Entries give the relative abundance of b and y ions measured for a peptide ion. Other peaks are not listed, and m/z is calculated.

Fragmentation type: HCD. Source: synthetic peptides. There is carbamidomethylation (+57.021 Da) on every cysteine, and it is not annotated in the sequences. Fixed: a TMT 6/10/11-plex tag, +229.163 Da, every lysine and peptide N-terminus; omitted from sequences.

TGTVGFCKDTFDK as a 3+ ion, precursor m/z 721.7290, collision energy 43
331.218 310 b_1
376.276 999 y_1
388.239 170 b_2
489.287 420 b_3
491.303 150 y_2
588.355 170 b_4
638.371 80 y_3
645.377 190 b_5
712.884 100 b_9^2
739.419 240 y_4
788.416 40 y_9^2
792.445 80 b_6
854.446 110 y_5
952.476 40 b_7

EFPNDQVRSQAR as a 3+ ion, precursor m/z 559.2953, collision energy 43
175.119 470 y_1
246.156 80 y_2
309.178 20 y_5^2
358.712 40 y_6^2
359.213 699 b_1
374.215 70 y_3
422.741 649 y_7^2
461.247 320 y_4
480.254 40 y_8^2
506.281 999 b_2
537.276 30 y_9^2
585.802 180 y_10^2
603.334 10 b_3
608.320 30 b_8^2
617.348 10 y_5
651.836 30 b_9^2
659.337 170 y_11^2
715.865 30 b_10^2
717.377 100 b_4
751.383 60 b_11^2
832.404 180 b_5
844.475 10 y_7
960.462 30 b_6

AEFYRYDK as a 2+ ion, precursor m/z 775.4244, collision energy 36
301.207 170 b_1
376.276 999 y_1
405.737 20 y_4^2
430.250 250 b_2
448.745 40 b_5^2
487.269 20 y_5^2
491.303 100 y_2
560.803 280 y_6^2
577.318 150 b_3
587.790 390 b_7^2
625.324 30 y_7^2
654.366 170 y_3
740.382 110 b_4
810.467 40 y_4
896.483 130 b_5
973.530 50 y_5
1059.546 30 b_6
1120.599 100 y_6
1174.573 789 b_7
1249.641 60 y_7

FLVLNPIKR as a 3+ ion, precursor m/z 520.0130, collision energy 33
175.119 480 y_1
371.760 390 y_4^2
377.239 260 b_1
428.782 70 y_5^2
485.324 70 y_6^2
490.323 410 b_2
534.858 220 y_7^2
589.391 999 b_3
591.400 649 y_8^2
692.460 679 b_8^2
742.514 270 y_4
816.518 519 b_5
856.557 150 y_5
969.641 170 y_6

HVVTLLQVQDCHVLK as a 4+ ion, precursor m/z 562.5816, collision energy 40
184.118 40 b_1^2
233.652 100 b_2^2
283.187 110 b_3^2
333.710 210 b_4^2
363.247 70 y_4^2
367.229 869 b_1
376.276 779 y_1
390.252 40 b_5^2
443.263 90 y_5^2
466.298 709 b_2
489.360 999 y_2
500.776 50 y_6^2
564.805 50 y_7^2
565.366 320 b_3
588.428 500 y_3
614.339 110 y_8^2
666.414 380 b_4
678.369 20 y_9^2
725.487 180 y_4
734.911 30 y_10^2
779.498 160 b_5
885.518 100 y_5
892.582 20 b_6
1000.545 100 y_6
1128.603 60 y_7
1227.672 20 y_8

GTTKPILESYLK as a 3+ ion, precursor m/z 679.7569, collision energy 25
287.192 40 b_1
376.276 290 y_1
388.239 30 b_2
423.776 519 b_4^2
489.287 30 b_3
489.360 250 y_2
528.845 529 b_6^2
585.387 689 b_7^2
649.908 999 b_8^2
652.423 170 y_3
693.424 330 b_9^2
739.455 410 y_4
774.956 370 b_10^2
825.516 60 y_10^2
831.498 290 b_11^2
868.498 320 y_5
876.040 50 y_11^2
981.582 210 y_6
1191.719 200 y_8